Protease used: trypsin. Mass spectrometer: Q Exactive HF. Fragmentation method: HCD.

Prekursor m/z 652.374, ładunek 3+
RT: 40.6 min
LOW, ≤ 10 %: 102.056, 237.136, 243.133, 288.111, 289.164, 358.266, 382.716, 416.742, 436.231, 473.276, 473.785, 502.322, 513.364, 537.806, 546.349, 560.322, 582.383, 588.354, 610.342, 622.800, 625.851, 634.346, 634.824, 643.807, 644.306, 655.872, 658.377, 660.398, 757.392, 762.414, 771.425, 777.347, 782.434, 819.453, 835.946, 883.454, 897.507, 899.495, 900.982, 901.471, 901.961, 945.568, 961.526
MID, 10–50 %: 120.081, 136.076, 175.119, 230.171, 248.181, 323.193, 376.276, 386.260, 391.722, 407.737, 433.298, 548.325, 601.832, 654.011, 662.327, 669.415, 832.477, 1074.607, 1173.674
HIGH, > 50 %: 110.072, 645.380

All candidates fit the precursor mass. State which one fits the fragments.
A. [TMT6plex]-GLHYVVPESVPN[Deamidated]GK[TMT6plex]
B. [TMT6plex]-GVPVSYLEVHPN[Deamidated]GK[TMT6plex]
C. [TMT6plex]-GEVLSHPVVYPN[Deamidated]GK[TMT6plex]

Answer: B

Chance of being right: 0.99
What each peak is: 102.056 imm E | 110.072 imm H | 136.076 imm Y | 230.171 cleaved tag | 237.136 internal VH | 243.133 internal LE | 323.193 y4^2+ | 358.266 a2 | 376.276 y1 | 386.260 b2 | 391.722 y5^2+ | 433.298 y2 | 548.325 y3 | 582.383 b4 | 645.380 y4 | 655.872 b10^2+ | 669.415 b5 | 782.434 y5 | 832.477 b6 | 945.568 b7 | 1074.607 b8 | 1173.674 b9